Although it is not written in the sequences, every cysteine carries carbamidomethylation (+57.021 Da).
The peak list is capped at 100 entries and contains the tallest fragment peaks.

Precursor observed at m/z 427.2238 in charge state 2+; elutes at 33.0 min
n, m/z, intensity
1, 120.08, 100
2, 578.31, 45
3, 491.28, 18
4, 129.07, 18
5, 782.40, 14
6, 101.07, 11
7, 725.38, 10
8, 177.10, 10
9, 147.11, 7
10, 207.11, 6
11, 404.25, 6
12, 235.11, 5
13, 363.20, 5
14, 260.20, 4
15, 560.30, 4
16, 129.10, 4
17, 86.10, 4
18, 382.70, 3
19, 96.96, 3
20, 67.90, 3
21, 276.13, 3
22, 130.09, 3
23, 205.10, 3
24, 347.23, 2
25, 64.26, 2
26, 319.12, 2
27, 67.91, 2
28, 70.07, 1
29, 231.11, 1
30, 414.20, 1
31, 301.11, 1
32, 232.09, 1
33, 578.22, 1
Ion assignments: 147.11 y1, 260.20 y2, 347.23 y3, 404.25 y4, 491.28 y5, 578.31 y6, 725.38 y7, 363.20 y7^2, 782.40 y8, 129.07 b2, 276.13 b3, 129.10 y1-H2O, 130.09 y1-NH3, 560.30 y6-H2O, 382.70 y8-H2O^2, 101.07 a2, 177.10 internal GF-CO, 205.10 internal GF, 207.11 internal FS-CO, 232.09 internal SSG, 235.11 internal FS, 319.12 internal SSGS, 86.10 imm. L/I, 120.08 imm. F
Proposed peptide: AGFSSGSLK [99%]
Monoisotopic mass: 852.4341 Da; Mass error: -1.3 ppm; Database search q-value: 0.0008; Protein match: Keratin, type I cuticular Ha5 (KRT35, Q92764); Location: 8-16; Observed mass: 852.433 Da; Residues whose order the peaks leave open: none

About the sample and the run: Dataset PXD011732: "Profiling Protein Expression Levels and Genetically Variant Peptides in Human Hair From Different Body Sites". The sample was prepared from Homo sapiens. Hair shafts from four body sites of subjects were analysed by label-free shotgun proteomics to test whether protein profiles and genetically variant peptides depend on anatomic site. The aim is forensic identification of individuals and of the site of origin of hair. The protease used was trypsin. The measurements used Q Exactive as the mass spectrometer and HCD for fragmentation.